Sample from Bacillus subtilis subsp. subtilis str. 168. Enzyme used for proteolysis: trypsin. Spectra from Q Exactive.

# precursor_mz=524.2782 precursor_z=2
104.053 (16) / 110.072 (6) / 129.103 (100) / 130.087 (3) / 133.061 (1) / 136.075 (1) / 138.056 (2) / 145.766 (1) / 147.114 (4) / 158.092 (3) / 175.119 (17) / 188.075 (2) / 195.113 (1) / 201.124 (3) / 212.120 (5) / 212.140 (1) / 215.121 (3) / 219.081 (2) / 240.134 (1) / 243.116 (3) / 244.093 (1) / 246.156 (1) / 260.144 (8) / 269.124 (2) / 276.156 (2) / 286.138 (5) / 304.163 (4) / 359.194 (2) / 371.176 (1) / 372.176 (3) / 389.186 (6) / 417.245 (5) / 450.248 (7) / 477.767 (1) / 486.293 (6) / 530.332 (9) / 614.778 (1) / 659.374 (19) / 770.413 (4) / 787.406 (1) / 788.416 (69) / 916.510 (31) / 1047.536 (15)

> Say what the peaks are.
Imm-M at 104.053 | y1-NH3 at 158.092 | y1 at 175.119 | b2-NH3 at 243.116 | b2 at 260.144 | y2 at 304.163 | b3-H2O at 371.176 | int. EEI at 372.176 | b3 at 389.186 | y3 at 417.245 | y7-NH3++ at 450.248 | y4 at 530.332 | y5 at 659.374 | y6-H2O at 770.413 | y6 at 788.416 | y7 at 916.510

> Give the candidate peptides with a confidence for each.
* MKEEIIER (99%)

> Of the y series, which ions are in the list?
y1, y2, y3, y4, y5, y6 and y7.